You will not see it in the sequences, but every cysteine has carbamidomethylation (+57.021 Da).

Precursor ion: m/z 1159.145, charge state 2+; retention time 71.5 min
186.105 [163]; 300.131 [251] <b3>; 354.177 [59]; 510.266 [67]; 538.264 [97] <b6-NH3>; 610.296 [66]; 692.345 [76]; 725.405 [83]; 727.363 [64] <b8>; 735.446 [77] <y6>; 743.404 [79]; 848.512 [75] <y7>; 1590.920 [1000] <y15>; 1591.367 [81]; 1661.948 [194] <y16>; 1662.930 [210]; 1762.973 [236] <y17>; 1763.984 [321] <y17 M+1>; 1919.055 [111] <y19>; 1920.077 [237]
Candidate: GQNVGVTAPGSSTSLLLQYALIK - 90%
Modifications: none | Molecular formula: C103H173N27O33 | Explained intensity: 68% | Bond coverage: 7 of 22 | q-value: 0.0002 | Organism: Brucella abortus

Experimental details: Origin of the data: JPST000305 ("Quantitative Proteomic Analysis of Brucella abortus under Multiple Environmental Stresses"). Sampled organism(s): Brucella abortus. Brucella abortus was exposed for 3 h to seven single stresses (serum, nutrient starvation, acid/heat/salt/osmotic, peroxide/nitric oxide, oxygen deficiency, iron limitation, polymyxin B) and a combined multi-stress, then compared with a control grown in tryptic soy broth. Label-free proteomics quantified the proteome changes, with two biological and two technical replicates per condition. Recorded for this sample: strain: 104-M; material: cells. Digestion enzyme: trypsin. Instrument for these spectra: Q Exactive.